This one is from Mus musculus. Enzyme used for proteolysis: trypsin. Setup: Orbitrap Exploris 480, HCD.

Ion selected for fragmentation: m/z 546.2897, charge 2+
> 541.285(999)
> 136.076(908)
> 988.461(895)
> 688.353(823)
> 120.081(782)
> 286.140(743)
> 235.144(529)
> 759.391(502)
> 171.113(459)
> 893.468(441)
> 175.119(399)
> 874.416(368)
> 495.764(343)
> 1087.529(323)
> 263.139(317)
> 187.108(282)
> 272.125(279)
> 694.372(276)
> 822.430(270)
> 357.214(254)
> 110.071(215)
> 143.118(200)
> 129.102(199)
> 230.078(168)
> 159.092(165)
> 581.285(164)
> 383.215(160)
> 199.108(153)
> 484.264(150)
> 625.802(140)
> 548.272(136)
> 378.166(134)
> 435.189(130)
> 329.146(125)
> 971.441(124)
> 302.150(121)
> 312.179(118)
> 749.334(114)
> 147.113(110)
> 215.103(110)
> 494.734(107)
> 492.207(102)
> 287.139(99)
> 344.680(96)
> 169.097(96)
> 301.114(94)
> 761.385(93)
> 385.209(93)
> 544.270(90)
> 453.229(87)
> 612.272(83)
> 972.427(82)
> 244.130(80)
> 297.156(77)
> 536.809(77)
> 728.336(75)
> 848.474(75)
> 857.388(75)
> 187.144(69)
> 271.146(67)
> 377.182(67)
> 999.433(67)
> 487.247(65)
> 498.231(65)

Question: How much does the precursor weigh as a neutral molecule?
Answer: A neutral mass of 1090.565 Da follows from (m/z − 1.00728) × 2.

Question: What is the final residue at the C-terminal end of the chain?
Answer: R, arginine.

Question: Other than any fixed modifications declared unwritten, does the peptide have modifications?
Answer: No, nothing to report.

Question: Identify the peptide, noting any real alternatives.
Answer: TPAQLQFMR (99%)

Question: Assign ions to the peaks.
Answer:
120.081,imm(F)
171.113,a2
175.119,y1
199.108,b2
297.156,internal-PAQ
453.229,y3
487.247,y8-NH3++
495.764,y8++
581.285,y4
694.372,y5
822.430,y6
893.468,y7

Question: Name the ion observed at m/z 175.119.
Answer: The annotation at m/z 175.119 is y1, which stands for the last residue (R), charge 1+.